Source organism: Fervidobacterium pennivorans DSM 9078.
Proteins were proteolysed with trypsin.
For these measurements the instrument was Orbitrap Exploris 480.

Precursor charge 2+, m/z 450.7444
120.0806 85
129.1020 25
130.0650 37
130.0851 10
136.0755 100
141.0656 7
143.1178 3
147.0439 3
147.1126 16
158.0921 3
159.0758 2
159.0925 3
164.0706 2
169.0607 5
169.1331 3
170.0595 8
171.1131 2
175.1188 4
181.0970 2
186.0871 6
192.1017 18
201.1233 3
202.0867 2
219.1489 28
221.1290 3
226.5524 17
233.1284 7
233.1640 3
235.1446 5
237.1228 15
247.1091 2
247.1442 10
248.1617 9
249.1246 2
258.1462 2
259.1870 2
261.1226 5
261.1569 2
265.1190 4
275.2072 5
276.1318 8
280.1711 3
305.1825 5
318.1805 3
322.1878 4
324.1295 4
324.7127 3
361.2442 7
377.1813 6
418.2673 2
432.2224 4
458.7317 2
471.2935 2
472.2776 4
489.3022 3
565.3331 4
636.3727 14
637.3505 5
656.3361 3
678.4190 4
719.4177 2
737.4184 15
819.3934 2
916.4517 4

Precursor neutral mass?
With 1.00728 as the proton mass, (m/z − 1.00728) × 2 = 899.474 Da.

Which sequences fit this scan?
YTFQLTK
Confidence: very strong

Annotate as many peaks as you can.
120.0806: imm(F)
129.1020: y1-H2O
130.0851: y1-NH3
136.0755: imm(Y)
147.1126: y1
221.1290: int TF-CO
237.1228: a2
247.1091: b2-H2O
248.1617: y2
249.1246: int TF
265.1190: b2
276.1318: int FQ
361.2442: y3
377.1813: int TFQ
471.2935: y4-H2O
472.2776: y4-NH3
489.3022: y4
636.3727: y5
737.4184: y6

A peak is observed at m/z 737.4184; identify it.
Peak m/z 737.4184 -> y6: the last 6 residues (TFQLTK), charge 1+.

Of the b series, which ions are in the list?
b2.

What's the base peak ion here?
The ion at m/z 136.0755 is imm(Y), corresponding to the immonium ion of tyrosine.

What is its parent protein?
ABC-type dipeptide transport system, periplasmic component (Ferpe_0409, H9UAK6), residues 110 to 116.